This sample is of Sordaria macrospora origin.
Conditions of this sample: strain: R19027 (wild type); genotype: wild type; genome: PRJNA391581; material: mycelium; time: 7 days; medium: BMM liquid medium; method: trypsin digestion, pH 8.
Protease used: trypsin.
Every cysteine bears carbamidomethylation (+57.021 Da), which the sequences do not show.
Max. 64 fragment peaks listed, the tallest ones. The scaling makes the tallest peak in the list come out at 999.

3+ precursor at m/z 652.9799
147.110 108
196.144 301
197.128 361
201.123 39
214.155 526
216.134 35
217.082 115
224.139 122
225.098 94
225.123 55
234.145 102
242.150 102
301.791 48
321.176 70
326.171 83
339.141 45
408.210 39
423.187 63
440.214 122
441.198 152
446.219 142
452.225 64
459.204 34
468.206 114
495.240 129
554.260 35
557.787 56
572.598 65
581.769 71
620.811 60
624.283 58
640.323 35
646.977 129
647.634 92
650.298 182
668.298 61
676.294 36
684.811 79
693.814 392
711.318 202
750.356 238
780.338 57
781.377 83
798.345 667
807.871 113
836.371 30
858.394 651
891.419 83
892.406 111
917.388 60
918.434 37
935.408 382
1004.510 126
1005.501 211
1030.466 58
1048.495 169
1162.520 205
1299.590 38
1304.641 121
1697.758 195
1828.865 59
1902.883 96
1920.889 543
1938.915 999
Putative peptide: QITDISHNLHSSESSSSK
Confidence: secure
PTMs: none; Matched intensity: 65%; Bond coverage: 17 of 17; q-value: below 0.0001; Measured neutral mass: 1955.918 Da
Interpreted peaks:
147.11,y1
234.15,y2
321.18,y3
408.21,y4
495.24,y5
624.28,y6
711.32,y7
798.35,y8
935.41,y9
468.21,y9²⁺
1048.50,y10
581.77,y11²⁺
1299.59,y12
650.30,y12²⁺
693.81,y13²⁺
750.36,y14²⁺
807.87,y15²⁺
858.39,y16²⁺
572.60,y16³⁺
1828.87,y17
242.15,b2
216.13,y2-H2O
780.34,y8-H2O
917.39,y9-H2O
459.20,y9-H2O²⁺
684.81,y13-H2O²⁺
1697.76,y16-H2O
224.14,b2-H2O
225.12,b2-NH3
326.17,b3-NH3
440.21,b4-H2O
441.20,b4-NH3
446.22,b8-H2O²⁺
1004.51,b9-H2O
1005.50,b9-NH3
214.16,a2
646.98,parent-H2O³⁺
201.12,internal IS
217.08,internal TD
225.10,internal SH
339.14,internal SHN
452.23,internal ISHN